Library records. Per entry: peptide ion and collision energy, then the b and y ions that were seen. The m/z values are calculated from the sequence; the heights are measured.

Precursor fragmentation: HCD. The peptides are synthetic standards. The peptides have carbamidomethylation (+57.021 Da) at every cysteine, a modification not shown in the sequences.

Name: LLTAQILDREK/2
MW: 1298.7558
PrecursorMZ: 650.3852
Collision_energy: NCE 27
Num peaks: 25
147.113 102 y1
227.175 373 b2
276.155 34 y2
328.223 188 b3
399.260 44 b4
432.257 268 y3
451.259 56 y7++
486.777 164 y8++
512.811 22 b9++
527.319 149 b5
537.301 999 y9++
547.283 164 y4
577.332 32 b10++
593.843 289 y10++
640.403 93 b6
660.367 446 y5
753.487 18 b7
773.452 413 y6
868.514 85 b8
901.510 325 y7
972.547 288 y8
1024.615 40 b9
1073.595 614 y9
1153.658 87 b10
1186.679 22 y10

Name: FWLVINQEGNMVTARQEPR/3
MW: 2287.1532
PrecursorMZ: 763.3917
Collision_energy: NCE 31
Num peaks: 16
175.119 115 y1
272.172 447 y2
334.155 765 b2
401.214 19 y3
447.239 342 b3
529.273 20 y4
546.307 92 b4
629.820 169 y11++
685.374 27 y5
694.341 125 y12++
758.370 172 y13++
815.392 658 y14++
871.934 999 y15++
921.468 846 y16++
978.010 965 y17++
1071.050 48 y18++

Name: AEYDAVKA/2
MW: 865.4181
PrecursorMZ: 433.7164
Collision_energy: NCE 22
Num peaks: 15
201.087 554 b2
218.150 128 y2
317.218 32 y3
333.676 109 y6++
364.150 33 b3
388.255 77 y4
389.193 15 b7++
398.198 20 y7++
479.177 19 b4
503.282 182 y5
550.214 37 b5
649.283 51 b6
666.346 999 y6
777.378 30 b7
795.388 75 y7

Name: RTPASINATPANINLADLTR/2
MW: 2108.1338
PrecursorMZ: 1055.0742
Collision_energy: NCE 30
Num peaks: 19
175.119 406 y1
258.156 87 b2
276.167 55 y2
389.251 999 y3
504.278 60 y4
654.357 59 b13++
740.405 70 b7
767.920 38 b15++
802.442 38 y7
811.442 44 b8
912.490 232 b9
1194.623 66 b12
1197.659 192 y11
1298.706 60 y12
1307.707 63 b13
1421.750 62 b14
1483.786 61 y14
1720.898 319 b17
1851.992 65 y18

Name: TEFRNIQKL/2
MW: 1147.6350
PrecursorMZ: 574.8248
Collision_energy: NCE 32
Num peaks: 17
132.102 34 y1
231.098 201 b2
260.197 356 y2
324.659 11 b5++
381.201 45 b6++
388.255 26 y3
445.230 29 b7++
459.780 103 y7++
509.277 27 b8++
524.301 19 y8++
534.267 51 b4
648.310 237 b5
761.394 448 b6
889.453 999 b7
918.552 149 y7
1017.548 54 b8
1047.595 17 y8

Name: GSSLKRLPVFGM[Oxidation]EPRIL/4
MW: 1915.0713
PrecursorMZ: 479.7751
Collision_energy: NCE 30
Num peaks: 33
132.102 124 y1
145.061 30 b2
232.093 11 b3
245.186 15 y2
249.674 114 y4++
315.190 10 b6++
345.177 5 b4
371.732 14 b7++
381.561 6 b11+++
387.713 11 y6++
401.287 49 y3
420.259 7 b8++
430.573 14 b12+++
469.793 126 b9++
473.272 6 b5
473.587 6 b13+++
498.340 999 y4
539.292 6 y9++
543.327 64 b10++
557.971 235 b15+++
562.336 12 y14+++
571.838 562 b11++
587.818 17 y10++
591.347 19 y15+++
595.666 45 b16+++
627.382 127 y5
629.373 10 b6
645.355 165 b12++
709.877 29 b13++
742.457 18 b7
774.418 10 y6
831.439 10 y7
938.578 11 b9

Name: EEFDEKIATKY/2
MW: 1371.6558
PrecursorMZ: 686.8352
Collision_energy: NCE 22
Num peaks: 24
182.081 168 y1
259.092 732 b2
310.176 520 y2
406.161 99 b3
411.224 279 y3
426.745 82 y7++
482.261 371 y4
484.258 42 y8++
521.188 133 b4
557.793 999 y9++
595.345 184 y5
596.298 655 b10++
622.314 318 y10++
650.230 117 b5
723.440 188 y6
778.325 59 b6
852.483 208 y7
891.409 153 b7
962.447 161 b8
967.509 197 y8
1063.494 205 b9
1114.578 287 y9
1191.589 45 b10
1243.620 6 y10

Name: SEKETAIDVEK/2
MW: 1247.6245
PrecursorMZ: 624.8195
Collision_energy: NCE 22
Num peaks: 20
147.113 111 y1
217.082 110 b2
276.155 95 y2
345.177 128 b3
375.224 256 y3
474.219 212 b4
490.251 139 y4
516.782 999 y9++
575.267 82 b5
581.304 49 y10++
603.335 105 y5
646.304 84 b6
674.372 134 y6
759.388 120 b7
775.420 349 y7
874.415 210 b8
904.462 489 y8
973.484 73 b9
1032.557 132 y9
1102.526 113 b10

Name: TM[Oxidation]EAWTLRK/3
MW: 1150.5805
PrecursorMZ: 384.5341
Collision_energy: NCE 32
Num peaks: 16
147.113 241 y1
208.653 44 y3++
249.090 251 b2
259.176 117 y4++
303.214 211 y2
352.216 224 y5++
378.133 157 b3
387.735 179 y6++
416.298 574 y3
449.170 78 b4
452.256 230 y7++
517.346 999 y4
525.774 194 y8++
703.425 432 y5
774.462 198 y6
903.505 48 y7

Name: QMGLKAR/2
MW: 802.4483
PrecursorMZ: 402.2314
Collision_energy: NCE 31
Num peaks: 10
175.119 999 y1
246.156 219 y2
272.682 128 y5++
315.176 111 b6++
338.202 66 y6++
374.251 286 y3
487.335 41 y4
544.357 604 y5
629.344 67 b6
675.397 136 y6